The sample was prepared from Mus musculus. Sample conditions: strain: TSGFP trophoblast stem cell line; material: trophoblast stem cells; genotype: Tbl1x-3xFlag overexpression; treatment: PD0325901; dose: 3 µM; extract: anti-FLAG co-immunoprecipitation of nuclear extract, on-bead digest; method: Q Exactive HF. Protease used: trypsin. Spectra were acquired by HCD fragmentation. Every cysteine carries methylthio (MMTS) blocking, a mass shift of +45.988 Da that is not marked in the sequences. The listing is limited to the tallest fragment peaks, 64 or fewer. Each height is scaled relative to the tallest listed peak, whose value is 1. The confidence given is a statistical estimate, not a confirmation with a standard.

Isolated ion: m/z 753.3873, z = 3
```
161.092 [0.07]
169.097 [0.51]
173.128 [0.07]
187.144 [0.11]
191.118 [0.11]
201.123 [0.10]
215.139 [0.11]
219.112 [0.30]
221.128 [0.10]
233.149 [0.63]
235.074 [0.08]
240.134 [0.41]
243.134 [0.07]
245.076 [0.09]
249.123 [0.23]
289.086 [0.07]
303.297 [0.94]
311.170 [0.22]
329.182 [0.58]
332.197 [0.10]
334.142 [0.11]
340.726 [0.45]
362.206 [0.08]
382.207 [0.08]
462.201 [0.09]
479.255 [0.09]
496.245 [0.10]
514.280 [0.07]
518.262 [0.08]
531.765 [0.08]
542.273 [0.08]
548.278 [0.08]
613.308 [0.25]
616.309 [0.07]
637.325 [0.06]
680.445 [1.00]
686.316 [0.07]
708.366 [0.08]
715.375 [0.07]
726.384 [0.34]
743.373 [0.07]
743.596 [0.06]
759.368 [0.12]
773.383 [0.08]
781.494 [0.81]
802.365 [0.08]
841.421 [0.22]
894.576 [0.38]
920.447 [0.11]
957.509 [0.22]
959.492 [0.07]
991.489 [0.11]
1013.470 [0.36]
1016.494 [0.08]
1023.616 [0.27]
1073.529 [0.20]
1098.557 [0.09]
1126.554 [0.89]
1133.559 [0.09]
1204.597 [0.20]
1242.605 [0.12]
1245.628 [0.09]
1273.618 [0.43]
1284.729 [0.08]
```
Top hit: AFLADPSAFAAAAPAAAATTAAPAAA, probability 90%
PTMs: none; Elemental formula: C102H156N26O32; Theoretical neutral mass: 2257.1379 Da; Precursor mass error: +1.0 ppm; Explained intensity: 19%; Bond coverage: 11 of 25; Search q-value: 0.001; Source protein: Large ribosomal subunit protein uL10 (Rplp0, P14869); Protein positions: 267-292; Organism: Mus musculus; Specificity: one end was not made by the enzyme; Residues whose order the peaks leave open: A1-F2, A4-D5, P6-A8, A15-A22, P23-A24
Fragment ions: y2 = 161.092, a2 = 191.118, b2 = 219.112, y4-H2O = 311.170, y4 = 329.182, b3 = 332.197, b5 = 518.262, y9-H2O = 726.384, b8 = 773.383, b9 = 920.447, y12 = 957.509, b10 = 991.489, b12 = 1133.559, b13 = 1204.597